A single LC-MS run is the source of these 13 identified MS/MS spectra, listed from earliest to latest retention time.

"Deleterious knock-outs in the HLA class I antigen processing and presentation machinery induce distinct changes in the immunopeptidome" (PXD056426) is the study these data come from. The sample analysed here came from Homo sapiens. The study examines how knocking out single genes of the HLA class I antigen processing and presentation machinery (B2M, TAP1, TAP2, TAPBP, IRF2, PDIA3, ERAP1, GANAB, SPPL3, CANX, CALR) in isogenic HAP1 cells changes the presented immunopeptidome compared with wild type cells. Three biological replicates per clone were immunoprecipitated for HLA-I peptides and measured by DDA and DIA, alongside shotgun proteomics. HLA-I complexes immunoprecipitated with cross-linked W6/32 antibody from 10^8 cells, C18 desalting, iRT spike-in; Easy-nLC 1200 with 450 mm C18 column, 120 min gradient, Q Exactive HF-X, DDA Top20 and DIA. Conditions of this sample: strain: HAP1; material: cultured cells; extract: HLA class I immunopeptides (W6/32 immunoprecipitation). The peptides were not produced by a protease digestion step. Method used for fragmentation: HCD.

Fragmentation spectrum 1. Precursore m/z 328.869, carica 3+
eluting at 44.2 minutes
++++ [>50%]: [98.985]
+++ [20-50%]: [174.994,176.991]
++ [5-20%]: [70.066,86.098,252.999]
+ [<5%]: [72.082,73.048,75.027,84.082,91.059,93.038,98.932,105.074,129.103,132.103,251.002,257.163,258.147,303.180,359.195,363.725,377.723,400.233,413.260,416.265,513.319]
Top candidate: KETLPGARI, high, 90%
PTMs: none
Bonds covered: 5 of 8
Order not shown by the fragments: K1-E2, G6-R8
Labelled peaks: 132.10 -> y1, 416.27 -> y4, 513.32 -> y5, 257.16 -> y5++, 258.15 -> b2, 359.20 -> b3, 70.07 -> P immonium, 84.08 -> K-NH3 immonium, 86.10 -> L/I immonium

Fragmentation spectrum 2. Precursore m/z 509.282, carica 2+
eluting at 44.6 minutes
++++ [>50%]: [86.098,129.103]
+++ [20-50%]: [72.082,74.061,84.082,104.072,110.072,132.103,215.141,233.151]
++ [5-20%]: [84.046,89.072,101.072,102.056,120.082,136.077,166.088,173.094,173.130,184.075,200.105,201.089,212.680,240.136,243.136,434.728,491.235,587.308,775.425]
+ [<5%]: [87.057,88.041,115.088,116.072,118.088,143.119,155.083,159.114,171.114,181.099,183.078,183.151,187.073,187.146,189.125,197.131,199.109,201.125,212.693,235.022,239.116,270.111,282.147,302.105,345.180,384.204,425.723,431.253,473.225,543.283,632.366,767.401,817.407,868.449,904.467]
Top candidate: IEKTDPTTL, very high, 99%
PTMs: none
Bonds covered: 5 of 8
Order not shown by the fragments: K3-D5, P6-T7
Labelled peaks: 132.10 -> y1, 233.15 -> y2, 431.25 -> y4, 775.43 -> y7, 904.47 -> y8, 243.14 -> b2, 587.31 -> b5, 767.40 -> b7-H2O, 384.20 -> b7-H2O++, 868.45 -> b8-H2O, 434.73 -> b8-H2O++, 215.14 -> a2, 345.18 -> internal KTD, 74.06 -> T immonium, 84.05 -> E-H2O immonium, 84.08 -> K-NH3 immonium, 86.10 -> L/I immonium, 88.04 -> D immonium, 102.06 -> E immonium

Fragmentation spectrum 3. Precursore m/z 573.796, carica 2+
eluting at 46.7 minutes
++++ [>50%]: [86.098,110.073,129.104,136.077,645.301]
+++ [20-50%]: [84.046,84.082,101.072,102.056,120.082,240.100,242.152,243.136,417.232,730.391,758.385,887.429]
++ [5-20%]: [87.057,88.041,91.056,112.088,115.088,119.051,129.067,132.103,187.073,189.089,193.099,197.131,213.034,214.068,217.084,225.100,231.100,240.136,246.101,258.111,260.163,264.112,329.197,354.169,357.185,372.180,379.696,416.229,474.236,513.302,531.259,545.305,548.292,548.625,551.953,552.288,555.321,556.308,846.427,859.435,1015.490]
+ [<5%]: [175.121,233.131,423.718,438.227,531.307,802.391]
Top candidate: RETSGNLEQL, very high, 99%
PTMs: none
Bonds covered: 6 of 9
Order not shown by the fragments: R1-S4
Labelled peaks: 132.10 -> y1, 260.16 -> y2, 474.24 -> b4, 531.26 -> b5, 645.30 -> b6, 758.39 -> b7, 379.70 -> b7++, 887.43 -> b8, 1015.49 -> b9, 242.15 -> y2-H2O, 243.14 -> y2-NH3, 372.18 -> y3-NH3, 730.39 -> a7, 859.44 -> a8, 357.19 -> internal NLE, 84.05 -> E-H2O immonium, 86.10 -> L/I immonium, 87.06 -> N immonium, 101.07 -> Q immonium, 102.06 -> E immonium, 112.09 -> R-NH3 immonium

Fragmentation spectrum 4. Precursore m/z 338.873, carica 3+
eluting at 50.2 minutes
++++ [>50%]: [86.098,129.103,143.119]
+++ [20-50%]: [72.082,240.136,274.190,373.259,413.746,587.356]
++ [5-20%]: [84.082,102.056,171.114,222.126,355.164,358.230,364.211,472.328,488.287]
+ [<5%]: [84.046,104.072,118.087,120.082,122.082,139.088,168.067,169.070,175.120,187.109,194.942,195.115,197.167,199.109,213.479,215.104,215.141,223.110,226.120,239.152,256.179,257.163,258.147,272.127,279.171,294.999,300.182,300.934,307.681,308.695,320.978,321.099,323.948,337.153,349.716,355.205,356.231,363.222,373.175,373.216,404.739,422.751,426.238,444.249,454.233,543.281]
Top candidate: GLEKDVVRV, very high, 99%
PTMs: none
Bonds covered: 7 of 8
Order not shown by the fragments: G1-L2
Labelled peaks: 118.09 -> y1, 274.19 -> y2, 373.26 -> y3, 472.33 -> y4, 587.36 -> y5, 358.23 -> y6++, 239.15 -> y6+++, 422.75 -> y7++, 171.11 -> b2, 543.28 -> b5, 256.18 -> y2-H2O, 257.16 -> y2-NH3, 356.23 -> y3-NH3, 349.72 -> y6-NH3++, 413.75 -> y7-H2O++, 143.12 -> a2, 187.11 -> internal DV-CO, 215.10 -> internal DV, 240.14 -> internal EK-H2O, 258.15 -> internal EK, 355.16 -> internal EKD-H2O, 373.18 -> internal EKD, 72.08 -> V immonium, 84.05 -> E-H2O immonium, 84.08 -> K-NH3 immonium, 86.10 -> L/I immonium, 102.06 -> E immonium

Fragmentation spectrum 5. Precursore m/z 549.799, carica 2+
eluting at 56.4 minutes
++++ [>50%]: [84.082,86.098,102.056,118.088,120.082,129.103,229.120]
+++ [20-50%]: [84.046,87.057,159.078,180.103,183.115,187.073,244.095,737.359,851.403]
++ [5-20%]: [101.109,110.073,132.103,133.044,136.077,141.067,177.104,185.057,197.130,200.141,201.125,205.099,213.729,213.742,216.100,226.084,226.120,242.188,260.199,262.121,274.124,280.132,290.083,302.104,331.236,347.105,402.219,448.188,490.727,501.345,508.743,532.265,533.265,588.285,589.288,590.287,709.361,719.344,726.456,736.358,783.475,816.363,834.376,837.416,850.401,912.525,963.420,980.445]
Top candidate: GEEGPQAVAKL, high, 90%
PTMs: none
Bonds covered: 7 of 10
Order not shown by the fragments: G1-E2, P5-Q6, A7-V8
Labelled peaks: 132.10 -> y1, 260.20 -> y2, 331.24 -> y3, 501.35 -> y5, 726.46 -> y7, 783.48 -> y8, 912.53 -> y9, 187.07 -> b2, 242.19 -> y2-H2O, 159.08 -> a2, 84.05 -> E-H2O immonium, 84.08 -> K-NH3 immonium, 86.10 -> L/I immonium, 101.11 -> K immonium, 102.06 -> E immonium

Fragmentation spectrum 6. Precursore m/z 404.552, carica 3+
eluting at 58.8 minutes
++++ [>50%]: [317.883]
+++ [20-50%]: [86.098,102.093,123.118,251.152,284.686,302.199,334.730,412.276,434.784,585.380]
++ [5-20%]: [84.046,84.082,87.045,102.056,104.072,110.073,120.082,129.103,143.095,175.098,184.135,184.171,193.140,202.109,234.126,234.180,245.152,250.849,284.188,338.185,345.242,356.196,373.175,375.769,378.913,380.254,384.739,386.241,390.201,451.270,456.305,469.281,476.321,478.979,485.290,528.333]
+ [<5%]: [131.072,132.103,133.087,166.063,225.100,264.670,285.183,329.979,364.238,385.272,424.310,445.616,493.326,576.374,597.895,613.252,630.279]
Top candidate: KEDQEILHSL, high, 90%
PTMs: none
Bonds covered: 5 of 9
Order not shown by the fragments: K1-D3, Q4-E5, H8-S9
Labelled peaks: 132.10 -> y1, 356.20 -> y3, 469.28 -> y4, 373.18 -> b3, 630.28 -> b5, 338.19 -> y3-H2O, 451.27 -> y4-H2O, 613.25 -> b5-NH3, 84.05 -> E-H2O immonium, 84.08 -> K-NH3 immonium, 86.10 -> L/I immonium, 102.06 -> E immonium, 110.07 -> H immonium

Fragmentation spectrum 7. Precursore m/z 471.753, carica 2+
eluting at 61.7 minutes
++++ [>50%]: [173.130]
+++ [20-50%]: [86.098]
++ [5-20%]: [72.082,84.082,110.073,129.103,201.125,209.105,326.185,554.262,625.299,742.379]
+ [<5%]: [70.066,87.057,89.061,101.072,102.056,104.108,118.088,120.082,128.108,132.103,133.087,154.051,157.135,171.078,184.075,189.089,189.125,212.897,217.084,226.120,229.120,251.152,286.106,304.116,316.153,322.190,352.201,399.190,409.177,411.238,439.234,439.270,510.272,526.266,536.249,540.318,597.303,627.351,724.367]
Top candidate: SLDSTLHAV, very high, 99%
PTMs: none
Bonds covered: 7 of 8
Order not shown by the fragments: S1-L2
Labelled peaks: 118.09 -> y1, 189.13 -> y2, 326.19 -> y3, 439.27 -> y4, 540.32 -> y5, 627.35 -> y6, 742.38 -> y7, 201.13 -> b2, 316.15 -> b3, 724.37 -> y7-H2O, 173.13 -> a2, 171.08 -> internal ST-H2O, 189.09 -> internal ST, 209.11 -> internal HA, 229.12 -> internal LD, 251.15 -> internal LH, 286.11 -> internal DST-H2O, 304.12 -> internal DST, 322.19 -> internal LHA, 352.20 -> internal TLH, 439.23 -> internal STLH, 72.08 -> V immonium, 86.10 -> L/I immonium, 110.07 -> H immonium

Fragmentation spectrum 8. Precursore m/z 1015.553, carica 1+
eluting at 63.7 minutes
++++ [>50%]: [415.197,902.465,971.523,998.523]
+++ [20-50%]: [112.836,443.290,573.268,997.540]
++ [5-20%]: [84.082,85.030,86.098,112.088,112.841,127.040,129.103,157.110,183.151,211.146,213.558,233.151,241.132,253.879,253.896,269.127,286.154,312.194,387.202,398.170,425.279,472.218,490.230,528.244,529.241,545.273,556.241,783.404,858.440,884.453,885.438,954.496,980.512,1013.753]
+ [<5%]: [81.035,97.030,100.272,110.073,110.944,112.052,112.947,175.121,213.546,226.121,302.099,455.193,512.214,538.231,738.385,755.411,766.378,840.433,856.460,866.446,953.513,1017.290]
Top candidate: REEGTPLTL, very high, 99%
PTMs: none
Bonds covered: 6 of 8
Order not shown by the fragments: R1-E2, P6-L7
Labelled peaks: 233.15 -> y2, 443.29 -> y4, 286.15 -> b2, 415.20 -> b3, 472.22 -> b4, 573.27 -> b5, 783.40 -> b7, 884.45 -> b8, 425.28 -> y4-H2O, 455.19 -> b4-NH3, 556.24 -> b5-NH3, 766.38 -> b7-NH3, 866.45 -> b8-H2O, 387.20 -> a3, 545.27 -> a5, 755.41 -> a7, 856.46 -> a8, 997.54 -> prec-H2O, 998.52 -> prec-NH3, 183.15 -> internal PL-CO, 211.15 -> internal PL, 312.19 -> internal TPL, 86.10 -> L/I immonium, 112.09 -> R-NH3 immonium

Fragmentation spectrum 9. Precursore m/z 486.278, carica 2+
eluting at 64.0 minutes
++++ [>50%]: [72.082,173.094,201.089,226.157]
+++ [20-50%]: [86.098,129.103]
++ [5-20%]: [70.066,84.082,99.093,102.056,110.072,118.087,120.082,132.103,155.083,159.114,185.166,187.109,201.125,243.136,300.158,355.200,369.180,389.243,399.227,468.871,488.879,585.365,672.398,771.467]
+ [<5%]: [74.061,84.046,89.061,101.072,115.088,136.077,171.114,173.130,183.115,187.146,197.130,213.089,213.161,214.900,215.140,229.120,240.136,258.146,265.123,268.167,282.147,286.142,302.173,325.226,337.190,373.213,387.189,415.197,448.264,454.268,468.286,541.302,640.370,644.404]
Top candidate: AEVSVPKEL, very high, 99%
PTMs: none
Bonds covered: 5 of 8
Order not shown by the fragments: A1-E2, V5-P6, K7-E8
Labelled peaks: 132.10 -> y1, 389.24 -> y3, 585.37 -> y5, 672.40 -> y6, 771.47 -> y7, 201.09 -> b2, 300.16 -> b3, 387.19 -> b4, 243.14 -> y2-H2O, 468.29 -> y4-H2O, 282.15 -> b3-H2O, 369.18 -> b4-H2O, 173.09 -> a2, 159.11 -> internal VS-CO, 187.11 -> internal VS, 197.13 -> internal VP, 201.13 -> internal EV-CO, 226.16 -> internal PK, 229.12 -> internal EV, 240.14 -> internal KE-H2O, 258.15 -> internal KE, 325.23 -> internal VPK, 337.19 -> internal PKE-H2O, 355.20 -> internal PKE, 454.27 -> internal VPKE, 70.07 -> P immonium, 72.08 -> V immonium, 84.05 -> E-H2O immonium, 84.08 -> K-NH3 immonium, 86.10 -> L/I immonium, 102.06 -> E immonium

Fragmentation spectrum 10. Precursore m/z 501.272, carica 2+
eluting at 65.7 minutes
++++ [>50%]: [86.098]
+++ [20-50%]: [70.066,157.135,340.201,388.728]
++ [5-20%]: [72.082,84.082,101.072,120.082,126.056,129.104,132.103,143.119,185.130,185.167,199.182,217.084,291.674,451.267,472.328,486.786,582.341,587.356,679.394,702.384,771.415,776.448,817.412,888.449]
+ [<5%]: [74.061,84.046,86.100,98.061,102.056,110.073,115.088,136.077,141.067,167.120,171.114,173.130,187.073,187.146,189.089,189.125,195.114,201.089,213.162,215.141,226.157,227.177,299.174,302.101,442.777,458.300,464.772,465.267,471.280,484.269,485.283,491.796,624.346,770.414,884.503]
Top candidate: LADDDARLL, very high, 99%
PTMs: none
Bonds covered: 6 of 8
Order not shown by the fragments: A6-L8
Labelled peaks: 132.10 -> y1, 472.33 -> y4, 587.36 -> y5, 702.38 -> y6, 817.41 -> y7, 888.45 -> y8, 185.13 -> b2, 227.18 -> y2-H2O, 167.12 -> b2-H2O, 157.14 -> a2, 302.10 -> internal ADD, 86.10 -> L/I immonium

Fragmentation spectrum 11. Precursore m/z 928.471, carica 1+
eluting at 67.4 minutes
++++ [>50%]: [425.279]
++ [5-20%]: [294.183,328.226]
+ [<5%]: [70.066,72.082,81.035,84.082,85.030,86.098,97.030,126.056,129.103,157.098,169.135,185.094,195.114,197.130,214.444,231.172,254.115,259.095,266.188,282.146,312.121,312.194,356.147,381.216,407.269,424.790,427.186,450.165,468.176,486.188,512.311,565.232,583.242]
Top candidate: EEASSPPVL, very high, 99%
PTMs: none
Bonds covered: 5 of 8
Order not shown by the fragments: A3-S4, V8-L9
Labelled peaks: 231.17 -> y2, 328.23 -> y3, 425.28 -> y4, 512.31 -> y5, 259.10 -> b2, 407.27 -> y4-H2O, 486.19 -> b5-H2O, 583.24 -> b6-H2O, 157.10 -> internal SP-CO, 169.14 -> internal PV-CO, 185.09 -> internal SP, 195.11 -> internal PP, 197.13 -> internal PV, 282.15 -> internal SPP, 294.18 -> internal PPV, 381.22 -> internal SPPV, 70.07 -> P immonium, 72.08 -> V immonium, 86.10 -> L/I immonium

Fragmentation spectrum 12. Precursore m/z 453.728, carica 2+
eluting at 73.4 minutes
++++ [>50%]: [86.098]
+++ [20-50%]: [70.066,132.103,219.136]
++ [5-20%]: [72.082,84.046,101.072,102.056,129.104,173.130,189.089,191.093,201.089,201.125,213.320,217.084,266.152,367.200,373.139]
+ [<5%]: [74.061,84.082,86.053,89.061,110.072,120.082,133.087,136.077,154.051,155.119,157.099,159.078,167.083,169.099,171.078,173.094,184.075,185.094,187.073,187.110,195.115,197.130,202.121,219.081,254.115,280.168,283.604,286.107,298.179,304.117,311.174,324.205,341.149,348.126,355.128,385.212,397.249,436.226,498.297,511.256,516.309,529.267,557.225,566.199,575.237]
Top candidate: SESSPSLSL, very high, 99%
PTMs: none
Bonds covered: 6 of 8
Order not shown by the fragments: S1-E2, P5-S6
Labelled peaks: 132.10 -> y1, 219.14 -> y2, 516.31 -> y5, 217.08 -> b2, 304.12 -> b3, 575.24 -> b6, 201.13 -> y2-H2O, 498.30 -> y5-H2O, 286.11 -> b3-H2O, 373.14 -> b4-H2O, 557.23 -> b6-H2O, 189.09 -> a2, 157.10 -> internal SP-CO, 167.08 -> internal SP-H2O, 185.09 -> internal SP, 280.17 -> internal PSL-H2O, 298.18 -> internal PSL, 385.21 -> internal SPSL, 70.07 -> P immonium, 84.05 -> E-H2O immonium, 86.10 -> L/I immonium, 102.06 -> E immonium

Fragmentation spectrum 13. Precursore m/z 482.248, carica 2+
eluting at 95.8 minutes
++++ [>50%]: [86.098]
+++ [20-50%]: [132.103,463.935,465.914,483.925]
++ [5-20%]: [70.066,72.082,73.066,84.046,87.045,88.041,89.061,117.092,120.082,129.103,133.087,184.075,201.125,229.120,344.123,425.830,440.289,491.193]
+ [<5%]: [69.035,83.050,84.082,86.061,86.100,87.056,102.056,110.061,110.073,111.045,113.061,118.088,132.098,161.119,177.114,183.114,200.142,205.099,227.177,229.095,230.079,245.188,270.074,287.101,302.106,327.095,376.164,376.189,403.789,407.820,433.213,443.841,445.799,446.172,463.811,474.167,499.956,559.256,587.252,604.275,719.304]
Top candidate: VEFGGNDLL, very high, 99%
PTMs: none
Bonds covered: 6 of 8
Order not shown by the fragments: V1-E2, G5-N6
Labelled peaks: 132.10 -> y1, 245.19 -> y2, 229.12 -> b2, 376.19 -> b3, 433.21 -> b4, 604.28 -> b6, 719.30 -> b7, 227.18 -> y2-H2O, 587.25 -> b6-NH3, 201.13 -> a2, 229.10 -> internal GGN, 287.10 -> internal GND, 344.12 -> internal GGND, 376.16 -> internal FGGN, 72.08 -> V immonium, 84.05 -> E-H2O immonium, 86.10 -> L/I immonium, 87.06 -> N immonium, 88.04 -> D immonium, 102.06 -> E immonium, 120.08 -> F immonium